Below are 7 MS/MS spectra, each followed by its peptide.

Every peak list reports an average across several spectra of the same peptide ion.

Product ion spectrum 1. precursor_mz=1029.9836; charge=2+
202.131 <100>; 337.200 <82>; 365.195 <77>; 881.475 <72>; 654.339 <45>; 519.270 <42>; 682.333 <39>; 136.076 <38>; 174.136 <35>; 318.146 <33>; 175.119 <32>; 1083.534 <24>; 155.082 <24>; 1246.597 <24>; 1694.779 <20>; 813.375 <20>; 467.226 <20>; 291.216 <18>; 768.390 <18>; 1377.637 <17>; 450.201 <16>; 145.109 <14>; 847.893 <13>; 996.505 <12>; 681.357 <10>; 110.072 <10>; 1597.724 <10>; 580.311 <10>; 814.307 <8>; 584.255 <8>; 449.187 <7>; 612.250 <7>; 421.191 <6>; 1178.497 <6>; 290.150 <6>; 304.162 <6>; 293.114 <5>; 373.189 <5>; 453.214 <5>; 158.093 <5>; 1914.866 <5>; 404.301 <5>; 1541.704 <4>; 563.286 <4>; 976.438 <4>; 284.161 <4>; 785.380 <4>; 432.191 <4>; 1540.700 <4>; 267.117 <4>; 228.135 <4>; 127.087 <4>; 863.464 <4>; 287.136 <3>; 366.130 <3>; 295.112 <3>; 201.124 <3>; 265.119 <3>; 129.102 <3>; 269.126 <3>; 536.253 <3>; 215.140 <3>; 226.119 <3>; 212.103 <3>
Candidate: [iTRAQ4plex]-GYPGYMYSDLSTIYER, firm
Peak assignments:
| m/z | ion |
|---|---|
| 202.13 | b_1 |
| 337.20 | a_2 |
| 365.20 | b_2 |
| 881.48 | y_7 |
| 654.34 | a_5 |
| 519.27 | b_4 |
| 682.33 | b_5 |
| 136.08 | immonium Y |
| 174.14 | a_1 |
| 318.15 | internal-YPG |
| 175.12 | y_1 |
| 1083.53 | y_9 |
| 155.08 | internal-PG |
| 1246.60 | y_10 |
| 1694.78 | y_14 |
| 813.38 | b_6 |
| 467.23 | y_3 |
| 768.39 | y_6 |
| 1377.64 | y_11 |
| 450.20 | y_3-NH3 |
| 145.11 | cleaved tag |
| 847.89 | y_14++ |
| 996.51 | y_8 |
| 681.36 | y_5 |
| 1597.72 | y_13 |
| 580.31 | y_4 |
| 449.19 | internal-PGYM |
| 612.25 | internal-PGYMY |
| 1178.50 | b_9 |
| 304.16 | y_2 |
| 293.11 | internal-YE |
| 158.09 | y_1-NH3 |
| 1541.70 | y_12 isotope |
| 563.29 | y_4-NH3 |
| 976.44 | b_7 |
| 785.38 | a_6 |
| 1540.70 | y_12 |
| 267.12 | internal-YM-CO |
| 127.09 | internal-PG-CO |
| 863.46 | y_7-H2O |
| 287.14 | y_2-NH3 |
| 366.13 | internal-YSD |
| 295.11 | internal-YM |
| 201.12 | internal-LS |
| 265.12 | internal-YE-CO |
| 215.14 | internal-TI |

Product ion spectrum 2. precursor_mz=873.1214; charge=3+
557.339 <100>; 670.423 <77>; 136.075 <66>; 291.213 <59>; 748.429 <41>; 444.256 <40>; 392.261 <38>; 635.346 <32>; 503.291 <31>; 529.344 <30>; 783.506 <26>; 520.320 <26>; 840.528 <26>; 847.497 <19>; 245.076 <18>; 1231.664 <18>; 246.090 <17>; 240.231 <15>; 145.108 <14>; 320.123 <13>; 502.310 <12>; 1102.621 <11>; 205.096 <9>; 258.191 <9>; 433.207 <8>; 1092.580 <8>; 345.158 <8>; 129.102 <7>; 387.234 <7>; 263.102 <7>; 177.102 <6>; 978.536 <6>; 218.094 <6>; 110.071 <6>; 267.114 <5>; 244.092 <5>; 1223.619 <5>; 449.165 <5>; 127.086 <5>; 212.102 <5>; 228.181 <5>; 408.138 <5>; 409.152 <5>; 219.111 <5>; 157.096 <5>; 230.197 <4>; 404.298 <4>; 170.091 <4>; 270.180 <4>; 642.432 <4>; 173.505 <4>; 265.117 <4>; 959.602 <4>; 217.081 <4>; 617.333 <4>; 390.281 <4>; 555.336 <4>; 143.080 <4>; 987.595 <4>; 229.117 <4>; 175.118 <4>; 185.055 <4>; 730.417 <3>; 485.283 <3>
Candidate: [iTRAQ4plex]-IEGIILGFDEYMNMVLDQTK[iTRAQ4plex], firm
Peak assignments:
| m/z | ion |
|---|---|
| 557.34 | b_4 |
| 670.42 | b_5 |
| 136.08 | immonium Y |
| 291.21 | y_1 |
| 748.43 | y_5 |
| 444.26 | b_3 |
| 392.26 | y_2 |
| 635.35 | y_4 |
| 503.29 | y_3-NH3 |
| 529.34 | a_4 |
| 783.51 | b_6 |
| 520.32 | y_3 |
| 840.53 | b_7 |
| 847.50 | y_6 |
| 245.08 | internal-DE |
| 1231.66 | b_10 |
| 246.09 | internal-MN |
| 145.11 | cleaved tag |
| 320.12 | internal-GFD |
| 502.31 | y_3-H2O |
| 1102.62 | b_9 |
| 205.10 | internal-GF |
| 258.19 | b_1 |
| 433.21 | internal-LGFD |
| 1092.58 | y_8 |
| 345.16 | internal-NMV |
| 387.23 | b_2 |
| 263.10 | internal-FD |
| 177.10 | internal-GF-CO |
| 978.54 | y_7 |
| 218.09 | internal-MN-CO |
| 244.09 | internal-DQ |
| 1223.62 | y_9 |
| 449.17 | internal-GFDE |
| 408.14 | internal-DEY |
| 409.15 | internal-YMN |
| 230.20 | a_1 |
| 642.43 | a_5 |
| 959.60 | a_8 |
| 217.08 | internal-DE-CO |
| 617.33 | y_4-H2O |
| 987.60 | b_8 |
| 229.12 | internal-LD |
| 730.42 | y_5-H2O |

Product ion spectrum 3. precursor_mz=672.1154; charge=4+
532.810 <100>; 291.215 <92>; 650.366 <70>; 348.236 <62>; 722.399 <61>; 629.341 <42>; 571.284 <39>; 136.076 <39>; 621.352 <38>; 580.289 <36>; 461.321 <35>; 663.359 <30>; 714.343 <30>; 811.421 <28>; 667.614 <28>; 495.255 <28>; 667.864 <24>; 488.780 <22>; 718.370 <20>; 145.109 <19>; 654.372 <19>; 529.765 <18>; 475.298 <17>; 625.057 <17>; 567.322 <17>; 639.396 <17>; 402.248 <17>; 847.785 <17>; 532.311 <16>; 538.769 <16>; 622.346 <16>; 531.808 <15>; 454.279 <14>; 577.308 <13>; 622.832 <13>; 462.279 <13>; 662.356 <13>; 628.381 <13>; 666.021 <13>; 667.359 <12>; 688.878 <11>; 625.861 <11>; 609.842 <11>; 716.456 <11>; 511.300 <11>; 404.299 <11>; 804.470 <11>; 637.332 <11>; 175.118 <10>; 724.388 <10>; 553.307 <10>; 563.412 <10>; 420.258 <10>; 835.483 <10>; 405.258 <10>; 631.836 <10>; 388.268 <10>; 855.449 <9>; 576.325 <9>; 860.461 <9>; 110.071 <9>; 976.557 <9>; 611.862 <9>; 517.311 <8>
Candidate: [iTRAQ4plex]-K[iTRAQ4plex]K[iTRAQ4plex]MEDSVGC[Carbamidomethyl]LETAEEVK[iTRAQ4plex]R, firm
Peak assignments:
| m/z | ion |
|---|---|
| 532.81 | b_5++ |
| 811.42 | y_13++ |
| 667.61 | p-H2O++++ |
| 667.86 | p-NH3++++ |
| 488.78 | y_7++ |
| 718.37 | y_11++ |
| 145.11 | cleaved tag |
| 654.37 | b_8++ |
| 475.30 | b_4++ |
| 567.32 | b_6-H2O++ |
| 625.86 | b_7++ |
| 609.84 | y_9++ |
| 804.47 | y_5 |
| 175.12 | y_1 |
| 553.31 | y_8++ |
| 855.45 | b_11++ |
| 576.33 | b_6++ |
| 976.56 | y_7 |

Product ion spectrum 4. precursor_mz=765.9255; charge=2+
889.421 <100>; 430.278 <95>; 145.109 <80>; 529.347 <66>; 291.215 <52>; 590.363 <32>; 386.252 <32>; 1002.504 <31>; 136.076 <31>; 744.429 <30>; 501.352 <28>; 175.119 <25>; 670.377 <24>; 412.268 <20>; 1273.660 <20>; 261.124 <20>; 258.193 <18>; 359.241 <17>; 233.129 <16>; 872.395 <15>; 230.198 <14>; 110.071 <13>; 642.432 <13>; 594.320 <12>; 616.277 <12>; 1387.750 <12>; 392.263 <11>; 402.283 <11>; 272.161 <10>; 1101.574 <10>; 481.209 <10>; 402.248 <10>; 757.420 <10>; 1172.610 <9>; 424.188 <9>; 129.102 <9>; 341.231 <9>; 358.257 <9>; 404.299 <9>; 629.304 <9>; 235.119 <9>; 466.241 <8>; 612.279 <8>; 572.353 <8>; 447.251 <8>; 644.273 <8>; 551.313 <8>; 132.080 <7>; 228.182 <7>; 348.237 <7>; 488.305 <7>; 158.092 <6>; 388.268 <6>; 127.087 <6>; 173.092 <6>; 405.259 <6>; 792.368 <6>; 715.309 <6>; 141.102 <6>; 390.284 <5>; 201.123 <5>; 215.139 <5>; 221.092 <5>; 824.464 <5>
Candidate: [iTRAQ4plex]-ITAVIPYYGYAR, firm
Peak assignments:
| m/z | ion |
|---|---|
| 889.42 | y_7 |
| 430.28 | b_3 |
| 145.11 | cleaved tag |
| 529.35 | b_4 |
| 1002.50 | y_8 |
| 136.08 | immonium Y |
| 501.35 | a_4 |
| 175.12 | y_1 |
| 412.27 | b_3-H2O |
| 1273.66 | y_11 |
| 261.12 | internal-PY |
| 258.19 | b_1 |
| 359.24 | b_2 |
| 233.13 | internal-PY-CO |
| 872.40 | y_7-NH3 |
| 230.20 | a_1 |
| 642.43 | b_5 |
| 402.28 | a_3 |
| 272.16 | internal-TAV |
| 1101.57 | y_9 |
| 481.21 | internal-PYYG |
| 1172.61 | y_10 |
| 424.19 | internal-PYY |
| 341.23 | b_2-H2O |
| 629.30 | y_5 |
| 466.24 | y_4 |
| 612.28 | y_5-NH3 |
| 644.27 | internal-PYYGY |
| 158.09 | y_1-NH3 |
| 173.09 | internal-TA |
| 792.37 | y_6 |
| 715.31 | internal-PYYGYA |
| 221.09 | internal-YG |

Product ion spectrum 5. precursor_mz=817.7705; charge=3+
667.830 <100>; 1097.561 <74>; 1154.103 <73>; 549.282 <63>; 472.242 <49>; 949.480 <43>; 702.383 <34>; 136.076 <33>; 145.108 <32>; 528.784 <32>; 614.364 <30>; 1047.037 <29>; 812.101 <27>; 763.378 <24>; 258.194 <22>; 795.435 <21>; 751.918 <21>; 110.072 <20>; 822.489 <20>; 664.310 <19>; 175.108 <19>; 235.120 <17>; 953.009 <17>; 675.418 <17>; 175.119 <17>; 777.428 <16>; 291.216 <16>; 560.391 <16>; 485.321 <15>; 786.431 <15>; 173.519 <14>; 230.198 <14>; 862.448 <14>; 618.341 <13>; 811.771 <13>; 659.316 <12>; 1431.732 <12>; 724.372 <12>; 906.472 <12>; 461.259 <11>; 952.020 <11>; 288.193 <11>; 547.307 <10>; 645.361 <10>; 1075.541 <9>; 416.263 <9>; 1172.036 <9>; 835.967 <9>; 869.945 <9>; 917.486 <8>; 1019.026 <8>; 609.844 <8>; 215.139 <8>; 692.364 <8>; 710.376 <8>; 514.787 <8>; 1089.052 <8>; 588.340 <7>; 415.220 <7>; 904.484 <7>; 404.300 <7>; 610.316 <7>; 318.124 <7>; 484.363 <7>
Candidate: [iTRAQ4plex]-LTGMAFRVPTANVSVVDLTC[Carbamidomethyl]R, firm
Peak assignments:
| m/z | ion |
|---|---|
| 1097.56 | y_20++ |
| 549.28 | y_4 |
| 949.48 | y_8 |
| 702.38 | b_12++ |
| 145.11 | cleaved tag |
| 1047.04 | y_19++ |
| 812.10 | p-NH3+++ |
| 763.38 | y_6 |
| 258.19 | b_1 |
| 795.44 | b_14++ |
| 751.92 | b_13++ |
| 664.31 | y_5 |
| 953.01 | y_17++ |
| 175.12 | y_1 |
| 786.43 | b_14-H2O++ |
| 230.20 | a_1 |
| 862.45 | y_7 |
| 618.34 | b_5 |
| 811.77 | p-H2O+++ |
| 1431.73 | y_13 |
| 461.26 | b_7++ |
| 952.02 | b_17++ |
| 547.31 | b_4 |
| 645.36 | b_11++ |
| 416.26 | b_3 |
| 835.97 | b_15-H2O++ |
| 917.49 | y_16++ |
| 609.84 | b_10++ |
| 215.14 | internal-LT |
| 1089.05 | y_20-NH3++ |
| 904.48 | b_7-NH3 |
| 318.12 | y_2-NH3 |

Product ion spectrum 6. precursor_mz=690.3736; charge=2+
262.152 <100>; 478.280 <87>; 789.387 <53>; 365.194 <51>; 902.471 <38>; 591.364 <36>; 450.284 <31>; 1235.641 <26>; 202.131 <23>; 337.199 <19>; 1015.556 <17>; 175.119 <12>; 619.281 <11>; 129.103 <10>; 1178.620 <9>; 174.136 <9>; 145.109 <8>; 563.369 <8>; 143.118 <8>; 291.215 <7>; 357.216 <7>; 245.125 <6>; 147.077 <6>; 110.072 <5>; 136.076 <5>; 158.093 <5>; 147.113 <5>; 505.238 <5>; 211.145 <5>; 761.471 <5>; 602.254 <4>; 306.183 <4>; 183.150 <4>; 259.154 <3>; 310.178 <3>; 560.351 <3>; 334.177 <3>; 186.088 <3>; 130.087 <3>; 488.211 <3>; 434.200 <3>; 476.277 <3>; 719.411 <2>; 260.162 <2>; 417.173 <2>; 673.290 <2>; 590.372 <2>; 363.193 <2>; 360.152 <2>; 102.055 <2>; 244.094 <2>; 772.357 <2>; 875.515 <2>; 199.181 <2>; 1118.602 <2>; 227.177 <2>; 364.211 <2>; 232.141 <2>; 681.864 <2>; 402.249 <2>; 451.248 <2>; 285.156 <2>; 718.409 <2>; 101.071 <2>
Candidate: [iTRAQ4plex]-GYLIVANAGDSR, firm
Peak assignments:
| m/z | ion |
|---|---|
| 262.15 | y_2 |
| 478.28 | b_3 |
| 789.39 | y_8 |
| 365.19 | b_2 |
| 902.47 | y_9 |
| 591.36 | b_4 |
| 450.28 | a_3 |
| 202.13 | b_1 |
| 337.20 | a_2 |
| 1015.56 | y_10 |
| 175.12 | y_1 |
| 619.28 | y_6 |
| 1178.62 | y_11 |
| 174.14 | a_1 |
| 145.11 | cleaved tag |
| 563.37 | a_4 |
| 245.13 | y_2-NH3 |
| 136.08 | immonium Y |
| 158.09 | y_1-NH3 |
| 505.24 | y_5 |
| 761.47 | b_6 |
| 602.25 | y_6-NH3 |
| 186.09 | internal-AN |
| 488.21 | y_5-NH3 |
| 434.20 | y_4 |
| 417.17 | y_4-NH3 |
| 673.29 | y_7-NH3 |
| 360.15 | y_3-NH3 |
| 244.09 | internal-AGD |
| 772.36 | y_8-NH3 |
| 875.52 | b_7 |
| 199.18 | internal-LI-CO |
| 1118.60 | b_10 |
| 227.18 | internal-LI |
| 681.86 | p-NH3++ |
| 285.16 | internal-VAN |

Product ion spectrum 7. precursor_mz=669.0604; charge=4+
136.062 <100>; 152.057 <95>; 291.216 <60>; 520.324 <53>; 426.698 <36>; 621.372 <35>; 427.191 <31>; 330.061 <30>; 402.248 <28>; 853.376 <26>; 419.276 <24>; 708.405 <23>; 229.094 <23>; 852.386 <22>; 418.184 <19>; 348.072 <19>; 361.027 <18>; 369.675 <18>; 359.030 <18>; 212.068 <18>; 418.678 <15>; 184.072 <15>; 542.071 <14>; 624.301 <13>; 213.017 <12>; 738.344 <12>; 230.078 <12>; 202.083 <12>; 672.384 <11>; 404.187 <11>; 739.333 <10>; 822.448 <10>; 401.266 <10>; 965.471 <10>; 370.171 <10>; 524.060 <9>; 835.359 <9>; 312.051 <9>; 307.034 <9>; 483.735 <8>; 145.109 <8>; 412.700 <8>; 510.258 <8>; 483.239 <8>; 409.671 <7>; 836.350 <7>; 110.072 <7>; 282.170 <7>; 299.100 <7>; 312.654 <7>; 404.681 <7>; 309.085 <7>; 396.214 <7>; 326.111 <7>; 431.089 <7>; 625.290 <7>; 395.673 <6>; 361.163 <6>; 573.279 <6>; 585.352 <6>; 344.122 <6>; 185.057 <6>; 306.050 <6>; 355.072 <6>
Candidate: [iTRAQ4plex]-HNNNNNINNNDNNSNNSTTQK[iTRAQ4plex], firm
Peak assignments:
| m/z | ion |
|---|---|
| 291.22 | y_1 |
| 520.32 | y_3 |
| 426.70 | b_6++ |
| 621.37 | y_4 |
| 427.19 | b_6++ isotope |
| 402.25 | y_2-NH3 |
| 419.28 | y_2 |
| 708.41 | y_5 |
| 852.39 | b_6 |
| 418.18 | b_6-NH3++ |
| 369.68 | b_5++ |
| 624.30 | b_4 |
| 738.34 | b_5 |
| 822.45 | y_6 |
| 401.27 | y_2-H2O |
| 965.47 | b_7 |
| 370.17 | b_5++ isotope |
| 835.36 | b_6-NH3 |
| 483.74 | b_7++ isotope |
| 145.11 | cleaved tag |
| 510.26 | b_3 |
| 483.24 | b_7++ |
| 836.35 | b_6-NH3 isotope |
| 110.07 | immonium H |
| 282.17 | b_1 |
| 312.65 | b_4++ |
| 396.21 | b_2 |
| 361.16 | b_5-NH3++ |
| 344.12 | internal-NND |

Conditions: Derived from Plasmodium falciparum. These are HCD spectra.